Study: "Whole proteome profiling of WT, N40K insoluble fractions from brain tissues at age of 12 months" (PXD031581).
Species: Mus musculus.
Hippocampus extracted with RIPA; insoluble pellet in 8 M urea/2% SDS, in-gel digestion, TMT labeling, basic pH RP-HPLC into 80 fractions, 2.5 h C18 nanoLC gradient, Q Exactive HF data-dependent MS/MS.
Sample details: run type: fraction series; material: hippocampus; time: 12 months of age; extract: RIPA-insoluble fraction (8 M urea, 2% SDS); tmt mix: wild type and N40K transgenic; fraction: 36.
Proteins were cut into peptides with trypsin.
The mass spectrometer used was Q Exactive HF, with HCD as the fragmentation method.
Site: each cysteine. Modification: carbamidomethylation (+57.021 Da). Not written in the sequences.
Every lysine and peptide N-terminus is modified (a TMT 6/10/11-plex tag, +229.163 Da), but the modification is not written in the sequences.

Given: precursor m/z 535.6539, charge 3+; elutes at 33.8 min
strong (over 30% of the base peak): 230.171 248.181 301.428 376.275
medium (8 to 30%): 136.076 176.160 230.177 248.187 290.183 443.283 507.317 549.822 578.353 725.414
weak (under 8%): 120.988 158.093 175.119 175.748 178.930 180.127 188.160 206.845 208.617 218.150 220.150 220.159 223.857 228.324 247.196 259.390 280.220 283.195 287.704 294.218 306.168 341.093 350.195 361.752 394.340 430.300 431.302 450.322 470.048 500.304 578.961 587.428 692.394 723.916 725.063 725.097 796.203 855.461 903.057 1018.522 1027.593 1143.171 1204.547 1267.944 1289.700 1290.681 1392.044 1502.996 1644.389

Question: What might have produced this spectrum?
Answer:
1) KYYNAMK	99%

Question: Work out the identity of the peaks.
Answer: [(136.076, "imm. Y"), (180.127, "y1-NH3++"), (230.171, "cleaved tag"), (294.218, "b1++"), (376.275, "y1"), (507.317, "y2"), (549.822, "b5++"), (578.353, "y3"), (587.428, "b1"), (692.394, "y4"), (855.461, "y5"), (1018.522, "y6"), (1027.593, "b4")]

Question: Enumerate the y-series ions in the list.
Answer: y1, y2, y3, y4, y5 and y6.

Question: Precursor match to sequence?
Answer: From the calculated m/z, 535.6528, an error of +2.1 ppm follows.